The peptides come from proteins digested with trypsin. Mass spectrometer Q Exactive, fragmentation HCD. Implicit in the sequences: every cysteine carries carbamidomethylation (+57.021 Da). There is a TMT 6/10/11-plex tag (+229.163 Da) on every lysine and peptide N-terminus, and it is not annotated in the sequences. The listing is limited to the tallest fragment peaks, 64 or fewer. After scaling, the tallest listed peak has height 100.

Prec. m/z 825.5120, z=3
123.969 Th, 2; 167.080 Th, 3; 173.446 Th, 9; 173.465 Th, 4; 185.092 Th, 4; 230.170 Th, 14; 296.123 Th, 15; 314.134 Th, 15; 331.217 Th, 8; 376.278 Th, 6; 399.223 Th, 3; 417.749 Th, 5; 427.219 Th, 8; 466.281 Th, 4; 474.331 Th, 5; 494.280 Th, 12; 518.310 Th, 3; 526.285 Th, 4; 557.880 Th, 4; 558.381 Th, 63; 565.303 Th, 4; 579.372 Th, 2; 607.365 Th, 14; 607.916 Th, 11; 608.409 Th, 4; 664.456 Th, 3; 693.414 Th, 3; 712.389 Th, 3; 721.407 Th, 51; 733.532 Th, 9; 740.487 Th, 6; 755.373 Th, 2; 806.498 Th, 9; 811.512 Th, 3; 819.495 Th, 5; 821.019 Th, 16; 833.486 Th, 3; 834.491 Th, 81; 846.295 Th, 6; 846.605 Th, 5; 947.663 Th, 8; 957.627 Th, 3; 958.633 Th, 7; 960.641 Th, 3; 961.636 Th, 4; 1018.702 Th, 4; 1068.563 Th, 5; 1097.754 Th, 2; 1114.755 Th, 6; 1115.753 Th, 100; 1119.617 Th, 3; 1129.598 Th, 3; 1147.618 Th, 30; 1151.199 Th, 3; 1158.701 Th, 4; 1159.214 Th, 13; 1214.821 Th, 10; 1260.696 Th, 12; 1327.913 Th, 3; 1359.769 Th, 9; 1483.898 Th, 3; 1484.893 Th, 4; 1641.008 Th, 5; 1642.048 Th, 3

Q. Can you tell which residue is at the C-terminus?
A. The residue is lysine (K).

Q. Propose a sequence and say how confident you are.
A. TYLNLPSEIVPATLKK
How sure: 99%

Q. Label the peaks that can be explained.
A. 167.080 is internal PS-H2O, 185.092 is internal PS, 230.170 is tag ion, 296.123 is internal PSE-H2O, 314.134 is internal PSE, 331.217 is b1, 376.278 is y1, 427.219 is internal LPSE, 466.281 is a2, 474.331 is y4²⁺, 494.280 is b2, 526.285 is internal PSEIV, 558.381 is y6²⁺, 579.372 is a3, 607.365 is b3, 607.916 is y7²⁺, 664.456 is y8²⁺, 693.414 is a4, 721.407 is b4, 733.532 is y2, 740.487 is internal PATLK, 806.498 is a5, 821.019 is y11²⁺, 834.491 is b5, 947.663 is y4, 1018.702 is y5, 1115.753 is y6, 1119.617 is a8, 1129.598 is b8-H2O, 1147.618 is b8, 1214.821 is y7, 1260.696 is b9, 1327.913 is y8, 1359.769 is b10

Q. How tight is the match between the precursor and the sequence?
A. Calculated m/z 825.5116 implies an error of +0.5 ppm.

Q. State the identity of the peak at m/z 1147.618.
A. m/z 1147.618 is assigned as b8, that is, the first 8 residues (TYLNLPSE), charge 1+.